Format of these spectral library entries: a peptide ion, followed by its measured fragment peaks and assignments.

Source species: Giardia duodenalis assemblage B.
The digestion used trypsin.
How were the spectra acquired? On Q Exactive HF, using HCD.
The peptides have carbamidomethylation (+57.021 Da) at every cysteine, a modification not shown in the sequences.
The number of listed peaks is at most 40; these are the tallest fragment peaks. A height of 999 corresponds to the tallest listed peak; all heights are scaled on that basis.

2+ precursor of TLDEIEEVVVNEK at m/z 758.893
(120.081, 99), (129.102, 88) (y1-H2O), (136.076, 115), (143.118, 79), (147.113, 74) (y1), (175.119, 95),
(185.165, 76), (187.144, 999) (a2), (215.139, 315) (b2), (229.118, 68) (internal-LD), (245.077, 223) (internal-DE), (283.140, 117),
(299.062, 63), (301.150, 108), (312.156, 57) (b3-H2O), (330.165, 251) (b3), (358.160, 172) (internal-LDE), (373.171, 63) (y3-NH3),
(390.198, 265) (y3), (414.237, 56), (441.197, 86) (b4-H2O), (459.206, 203) (b4), (489.266, 246) (y4), (588.336, 197) (y5),
(687.406, 108) (y6), (715.312, 67), (744.185, 144), (744.431, 245), (744.677, 140), (816.449, 168) (y7),
(861.431, 82), (927.478, 64) (y8-H2O), (945.487, 398) (y8), (990.472, 167), (1058.574, 175) (y9), (1103.557, 208),
(1187.610, 83) (y10), (1216.635, 75), (1302.639, 284) (y11), (1303.617, 108)
Estimated confidence: 99%

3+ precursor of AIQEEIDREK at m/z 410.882
(86.097, 999) (immonium L/I), (88.040, 69) (immonium D), (101.071, 133) (immonium Q), (102.055, 333) (immonium E), (120.081, 115), (129.066, 98),
(129.102, 377) (y1-H2O), (130.050, 107), (130.086, 114) (y1-NH3), (147.076, 139), (147.113, 178) (y1), (157.134, 716) (a2),
(159.112, 101), (173.128, 303), (175.071, 389), (175.119, 205), (185.055, 126), (185.128, 96) (b2),
(197.129, 75), (203.066, 168), (216.009, 234), (241.082, 75), (262.150, 180), (314.098, 225),
(314.705, 84), (332.108, 107), (375.235, 466), (432.256, 78) (y3), (450.712, 122), (473.293, 85),
(488.320, 384), (506.243, 72), (514.754, 331) (y8-H2O 2+), (515.247, 383) (y8-NH3 2+), (547.287, 98) (y4), (617.362, 255),
(619.349, 123), (646.409, 121), (660.369, 92) (y5), (789.415, 96) (y6)
Estimated confidence: 99%

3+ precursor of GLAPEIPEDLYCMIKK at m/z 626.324
(136.076, 370) (immonium Y), (141.102, 115) (internal-AP-CO), (143.118, 625) (a2), (147.113, 170) (y1), (159.092, 108), (169.097, 200) (internal-AP),
(171.113, 730) (b2), (173.128, 97), (175.119, 160), (197.129, 129), (199.108, 255) (internal-PE-CO), (199.180, 246),
(215.139, 185) (internal-EI-CO), (227.103, 999) (internal-PE), (227.175, 211), (239.095, 111), (242.151, 144) (b3), (243.134, 197) (internal-EI),
(251.149, 107), (275.208, 95) (y2), (298.139, 141) (internal-APE), (340.186, 316) (y5 2+), (342.130, 175) (internal-PED), (545.943, 172) (y13 3+),
(559.302, 210), (584.773, 119), (596.341, 179), (648.820, 424) (y10 2+), (672.383, 136), (679.359, 151) (y5),
(681.310, 123) (internal-PEIPED), (683.446, 107), (705.364, 106) (y11 2+), (709.424, 151), (818.434, 127), (842.427, 127) (y6),
(953.562, 214), (1024.607, 135), (1168.543, 116), (1296.631, 458) (y10)
Estimated confidence: 99%

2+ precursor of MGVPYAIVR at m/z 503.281
(70.066, 461) (immonium P), (72.082, 838) (immonium V), (84.045, 80), (84.082, 128), (86.097, 883) (immonium L/I), (88.040, 78),
(104.053, 253) (immonium M), (110.071, 104), (120.081, 709), (129.103, 162), (136.076, 163) (immonium Y), (147.112, 74),
(161.074, 82) (a2), (175.119, 314) (y1), (185.165, 104), (187.144, 97), (189.069, 821) (b2), (217.136, 82),
(233.129, 234) (internal-PY-CO), (233.165, 555), (234.124, 185), (260.142, 87) (a3), (261.123, 87) (internal-PY), (261.159, 223),
(262.119, 90), (288.137, 171) (b3), (302.320, 144), (332.160, 69) (internal-PYA), (359.716, 199) (y6 2+), (361.185, 90),
(431.236, 171), (458.306, 255) (y4), (530.305, 296), (621.373, 310) (y5), (643.391, 214), (644.377, 173),
(718.424, 999) (y6), (743.438, 84), (744.437, 564), (874.501, 103)
Estimated confidence: 99%

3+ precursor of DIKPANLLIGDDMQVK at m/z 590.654
(129.102, 657) (y1-H2O), (130.087, 143) (y1-NH3), (133.043, 103), (136.076, 430), (147.113, 229) (y1), (159.091, 113),
(172.072, 147), (173.129, 99), (175.119, 236), (181.097, 116), (185.165, 163), (199.181, 110),
(201.123, 256) (a2), (228.134, 89) (internal-NL), (229.118, 91) (b2), (246.181, 99) (y2), (271.141, 146), (283.139, 112) (internal-PAN),
(288.082, 114) (internal-GDD), (302.333, 133), (357.212, 92) (b3), (374.241, 115) (y3), (396.224, 166) (internal-PANL), (475.287, 87),
(482.309, 240), (505.283, 159) (y4), (524.321, 229), (547.179, 105), (620.300, 127) (y5), (622.315, 176) (b6-NH3),
(637.403, 216), (639.345, 597) (b6), (735.333, 124) (y6), (752.432, 585) (b7), (780.513, 88), (792.356, 999) (y7),
(865.512, 226) (b8), (905.438, 650) (y8), (908.580, 208), (995.529, 116)
Estimated confidence: 99%